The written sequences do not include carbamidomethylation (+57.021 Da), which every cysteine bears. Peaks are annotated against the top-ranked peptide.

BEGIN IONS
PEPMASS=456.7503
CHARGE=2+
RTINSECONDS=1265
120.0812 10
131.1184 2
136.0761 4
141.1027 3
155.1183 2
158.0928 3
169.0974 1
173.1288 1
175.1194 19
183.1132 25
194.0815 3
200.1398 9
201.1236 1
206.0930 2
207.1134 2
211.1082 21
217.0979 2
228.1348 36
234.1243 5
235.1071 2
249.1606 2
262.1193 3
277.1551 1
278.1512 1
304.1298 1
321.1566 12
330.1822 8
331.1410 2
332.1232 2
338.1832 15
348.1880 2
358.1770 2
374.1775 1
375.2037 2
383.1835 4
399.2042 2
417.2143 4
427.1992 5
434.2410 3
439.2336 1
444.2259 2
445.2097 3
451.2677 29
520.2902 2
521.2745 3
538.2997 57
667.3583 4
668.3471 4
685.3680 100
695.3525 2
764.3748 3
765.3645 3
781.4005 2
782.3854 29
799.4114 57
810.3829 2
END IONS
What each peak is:
  175.1194 y1 +R
  338.1832 y2 +Y
  451.2677 y3 +L
  538.2997 y4 +S
  685.3680 y5 +F
  799.4114 y6 +N
  228.1348 b2 +LN
  375.2037 b3 +F
  158.0928 y1-NH3
  321.1566 y2-NH3
  434.2410 y3-NH3
  520.2902 y4-H2O
  521.2745 y4-NH3
  667.3583 y5-H2O
  668.3471 y5-NH3
  781.4005 y6-H2O
  782.3854 y6-NH3
  211.1082 b2-NH3
  358.1770 b3-NH3
  444.2259 b4-H2O
  445.2097 b4-NH3
  200.1398 a2
  173.1288 int SL-CO
  183.1132 int SL-H2O
  201.1236 int SL
  207.1134 int FS-CO
  217.0979 int FS-H2O
  234.1243 int NF-CO
  235.1071 int FS
  249.1606 int LY-CO
  262.1193 int NF
  277.1551 int LY
  120.0812 Imm-F
  136.0761 Imm-Y
Likeliest peptide: LNFSLYR
Confidence in the match: confident
Molecular formula: C43H65N11O11
Calculated mass: 911.4865 Da
Matched intensity: 89%
Cleavages seen: 6 of 6
Taxon: Vibrio cholerae
Neutral mass: 911.486 Da
Order not fixed by the main ion series: none

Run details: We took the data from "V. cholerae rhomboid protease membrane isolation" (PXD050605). The sample is from Vibrio cholerae O1 biovar El Tor str. N16961. Cells lysed by French Press, membranes pelleted by ultracentrifugation, SDS-PAGE gel cut into 10 bands, in-gel trypsin digestion, nanoLC-MS/MS on Orbitrap Fusion Lumos, data-dependent acquisition. The sample: strain: N16961; material: membrane fraction; fraction: gel band 10. Proteins were proteolysed with trypsin. Spectra were acquired on Orbitrap Fusion Lumos.